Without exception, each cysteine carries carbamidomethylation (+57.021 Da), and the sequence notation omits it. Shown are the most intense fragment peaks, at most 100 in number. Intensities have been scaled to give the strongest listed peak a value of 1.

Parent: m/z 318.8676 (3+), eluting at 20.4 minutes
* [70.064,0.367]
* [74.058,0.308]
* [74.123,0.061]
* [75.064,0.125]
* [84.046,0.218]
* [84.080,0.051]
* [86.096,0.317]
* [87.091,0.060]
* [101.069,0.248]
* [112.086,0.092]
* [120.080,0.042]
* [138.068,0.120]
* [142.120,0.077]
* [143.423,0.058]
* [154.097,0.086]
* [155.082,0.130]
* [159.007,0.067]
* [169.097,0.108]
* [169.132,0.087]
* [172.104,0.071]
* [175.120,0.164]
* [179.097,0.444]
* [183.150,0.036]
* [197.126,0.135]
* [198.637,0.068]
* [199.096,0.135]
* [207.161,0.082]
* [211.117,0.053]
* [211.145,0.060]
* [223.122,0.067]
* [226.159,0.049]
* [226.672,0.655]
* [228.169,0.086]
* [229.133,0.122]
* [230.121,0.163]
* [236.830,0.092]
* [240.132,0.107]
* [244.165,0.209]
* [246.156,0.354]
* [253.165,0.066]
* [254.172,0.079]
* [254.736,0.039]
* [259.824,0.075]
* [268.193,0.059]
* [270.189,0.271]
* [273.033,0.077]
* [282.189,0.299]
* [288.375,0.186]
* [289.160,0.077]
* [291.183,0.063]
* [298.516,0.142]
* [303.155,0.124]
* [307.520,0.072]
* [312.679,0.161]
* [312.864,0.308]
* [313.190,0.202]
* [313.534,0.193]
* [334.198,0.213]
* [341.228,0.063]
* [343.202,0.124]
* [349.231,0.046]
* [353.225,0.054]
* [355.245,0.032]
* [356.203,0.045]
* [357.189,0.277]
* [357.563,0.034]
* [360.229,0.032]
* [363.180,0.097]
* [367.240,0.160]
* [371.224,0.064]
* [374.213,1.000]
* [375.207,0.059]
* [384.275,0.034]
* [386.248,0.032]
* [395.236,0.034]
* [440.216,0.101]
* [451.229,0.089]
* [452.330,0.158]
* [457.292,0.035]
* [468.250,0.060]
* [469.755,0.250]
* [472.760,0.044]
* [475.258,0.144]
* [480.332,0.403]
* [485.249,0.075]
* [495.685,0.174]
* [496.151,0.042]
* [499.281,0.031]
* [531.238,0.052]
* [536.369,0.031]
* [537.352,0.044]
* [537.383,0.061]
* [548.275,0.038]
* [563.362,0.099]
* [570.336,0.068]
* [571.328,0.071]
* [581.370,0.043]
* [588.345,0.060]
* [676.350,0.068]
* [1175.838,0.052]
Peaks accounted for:
70.064: P immonium
74.058: T immonium
86.096: L/I immonium
101.069: Q immonium
112.086: R-NH3 immonium
175.120: y1
179.097: y3-NH3^2
183.150: internal PL-CO
211.145: internal PL
229.133: y2-NH3
246.156: y2
253.165: b2-NH3
270.189: b2
282.189: b5-H2O^2
312.864: p-H2O^3
313.190: p-NH3^3
334.198: y6-H2O^2
343.202: y6^2
349.231: b3-H2O
356.203: y3-H2O
357.189: y3-NH3
367.240: b3
374.213: y3
452.330: a4
475.258: y4
480.332: b4
563.362: b5-H2O
570.336: y5-H2O
571.328: y5-NH3
581.370: b5
588.345: y5
Ranking:
* LRPLTQAR 99%
Modifications: none; Molecular formula: C41H75N15O11; Matched intensity: 51%; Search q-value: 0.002; Source protein: Bifunctional protein GlmU (C439_12519, M0IVG1); Residues: 14-21; Observed mass: 953.581 Da; Residues whose order the peaks leave open: L1-R2

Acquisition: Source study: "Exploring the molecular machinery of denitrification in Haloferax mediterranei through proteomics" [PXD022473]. Species: Haloferax mediterranei ATCC 33500. Digestion protease: trypsin. For these spectra the fragmentation method was CID.